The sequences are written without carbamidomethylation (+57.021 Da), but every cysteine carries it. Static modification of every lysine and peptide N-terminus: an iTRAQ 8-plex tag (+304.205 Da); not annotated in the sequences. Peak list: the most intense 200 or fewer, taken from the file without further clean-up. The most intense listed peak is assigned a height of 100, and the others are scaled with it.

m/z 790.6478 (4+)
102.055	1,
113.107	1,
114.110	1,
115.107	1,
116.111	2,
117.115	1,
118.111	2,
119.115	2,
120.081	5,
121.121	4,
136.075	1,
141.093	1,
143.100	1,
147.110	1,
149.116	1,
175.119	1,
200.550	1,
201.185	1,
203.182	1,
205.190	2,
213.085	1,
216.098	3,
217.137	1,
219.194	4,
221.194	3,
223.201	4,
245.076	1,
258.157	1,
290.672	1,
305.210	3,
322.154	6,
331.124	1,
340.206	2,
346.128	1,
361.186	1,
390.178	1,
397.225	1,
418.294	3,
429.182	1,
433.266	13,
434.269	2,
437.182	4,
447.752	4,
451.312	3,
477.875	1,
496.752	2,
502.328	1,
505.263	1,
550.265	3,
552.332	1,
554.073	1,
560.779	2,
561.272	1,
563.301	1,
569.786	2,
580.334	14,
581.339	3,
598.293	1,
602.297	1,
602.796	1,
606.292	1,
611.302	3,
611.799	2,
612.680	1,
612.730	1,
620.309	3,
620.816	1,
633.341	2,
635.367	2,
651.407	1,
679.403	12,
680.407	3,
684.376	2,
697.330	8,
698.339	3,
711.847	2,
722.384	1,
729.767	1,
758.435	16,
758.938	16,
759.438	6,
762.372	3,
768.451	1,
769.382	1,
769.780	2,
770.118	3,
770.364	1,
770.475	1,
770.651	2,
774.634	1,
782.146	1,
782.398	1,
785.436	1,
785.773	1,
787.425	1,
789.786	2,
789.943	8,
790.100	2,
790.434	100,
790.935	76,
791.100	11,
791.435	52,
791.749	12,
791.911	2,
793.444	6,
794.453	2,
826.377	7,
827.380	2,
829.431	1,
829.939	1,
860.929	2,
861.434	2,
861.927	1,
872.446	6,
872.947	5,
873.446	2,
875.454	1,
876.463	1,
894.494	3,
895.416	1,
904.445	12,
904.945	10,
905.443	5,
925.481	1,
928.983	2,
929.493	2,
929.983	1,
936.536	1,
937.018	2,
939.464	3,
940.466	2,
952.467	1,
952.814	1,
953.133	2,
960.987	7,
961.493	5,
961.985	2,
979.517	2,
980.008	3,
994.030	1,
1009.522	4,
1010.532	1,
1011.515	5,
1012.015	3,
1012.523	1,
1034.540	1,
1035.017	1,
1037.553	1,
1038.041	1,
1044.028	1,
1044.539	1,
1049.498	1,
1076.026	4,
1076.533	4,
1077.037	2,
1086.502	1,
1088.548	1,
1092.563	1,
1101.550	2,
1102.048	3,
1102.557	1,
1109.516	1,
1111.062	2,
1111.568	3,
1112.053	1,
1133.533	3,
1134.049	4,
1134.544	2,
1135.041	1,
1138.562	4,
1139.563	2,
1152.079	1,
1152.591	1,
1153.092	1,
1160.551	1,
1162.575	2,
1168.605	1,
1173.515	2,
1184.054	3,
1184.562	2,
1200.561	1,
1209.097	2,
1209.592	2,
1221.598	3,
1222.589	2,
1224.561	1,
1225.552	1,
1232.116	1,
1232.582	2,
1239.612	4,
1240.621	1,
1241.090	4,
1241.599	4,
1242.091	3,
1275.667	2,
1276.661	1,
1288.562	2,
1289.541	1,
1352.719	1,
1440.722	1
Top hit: QFVNTDETLSKDSM(+15.99)IEFIDM(+15.99)R [firm]
Formula: C122[13C]14H219N33[15N]2O46S2
Theoretical neutral mass: 3158.5725 Da
Intensity explained: 39%
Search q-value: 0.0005
Taxon: Phaeodactylum tricornutum
Precursor neutral mass: 3158.562 Da
Stretches of unproven order: none
Fragment assignments: 175.119 y1 | 322.154 y2 | 437.182 y3 | 550.265 y4 | 697.330 y5 | 826.377 y6 | 939.464 y7 | 1086.502 y8 | 1173.515 y9 | 1288.562 y10 | 860.929 y11^2 | 904.445 y12^2 | 960.987 y13^2 | 1011.515 y14^2 | 1076.026 y15^2 | 1133.533 y16^2 | 1184.054 y17^2 | 1241.090 y18^2 | 433.266 b1 | 580.334 b2 | 679.403 b3 | 793.444 b4 | 894.494 b5 | 1009.522 b6 | 1138.562 b7 | 1239.612 b8 | 1352.719 b9 | 994.030 b12^2 | 1037.553 b13^2 | 1111.062 b14^2 | 1232.116 b16^2 | 258.157 y2-CH4SO | 762.372 y6-CH4SO | 875.454 y7-CH4SO | 1224.561 y10-CH4SO | 872.446 y12-CH4SO^2 | 928.983 y13-CH4SO^2 | 952.467 y13-NH3^2 | 979.517 y14-CH4SO^2 | 1044.028 y15-CH4SO^2 | 1101.550 y16-CH4SO^2 | 1209.097 y18-CH4SO^2 | 1232.582 y18-NH3^2 | 563.301 b2-NH3 | 1221.598 b8-H2O | 651.407 a3 | 216.098 internal NT | 245.076 internal DE | 331.124 internal NTD | 361.186 internal FVN | 635.367 internal SKD | 782.398 internal KDSM(+15.99) | 102.055 immonium E | 305.210 cleaved tag | 113.107 tag reporter | 114.110 tag reporter | 115.107 tag reporter | 116.111 tag reporter | 117.115 tag reporter | 118.111 tag reporter | 119.115 tag reporter | 121.121 tag reporter | 434.269 b1 13C | 581.339 b2 13C | 680.407 b3 13C | 698.339 y5 13C | 794.453 b4 13C | 827.380 y6 13C | 861.434 y11^2 13C | 872.947 y12-CH4SO^2 13C | 873.446 y12-CH4SO^2 13C2 | 876.463 y7-CH4SO 13C | 904.945 y12^2 13C | 905.443 y12^2 13C2 | 929.493 y13-CH4SO^2 13C | 940.466 y7 13C | 961.493 y13^2 13C | 1010.532 b6 13C | 1012.015 y14^2 13C | 1012.523 y14^2 13C2 | 1044.539 y15-CH4SO^2 13C | 1076.533 y15^2 13C | 1077.037 y15^2 13C2 | 1102.048 y16-CH4SO^2 13C | 1102.557 y16-CH4SO^2 13C2 | 1111.568 b14^2 13C | 1139.563 b7 13C | 1184.562 y17^2 13C | 1209.592 y18-CH4SO^2 13C | 1240.621 b8 13C | 1241.599 y18^2 13C | 1242.091 y18^2 13C2

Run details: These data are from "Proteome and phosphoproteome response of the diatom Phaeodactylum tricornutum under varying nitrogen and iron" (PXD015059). The biological material was derived from Phaeodactylum tricornutum. Recorded for this sample: material: cells. Digestion enzyme: trypsin. The experiment used LTQ Orbitrap Velos as its mass spectrometer.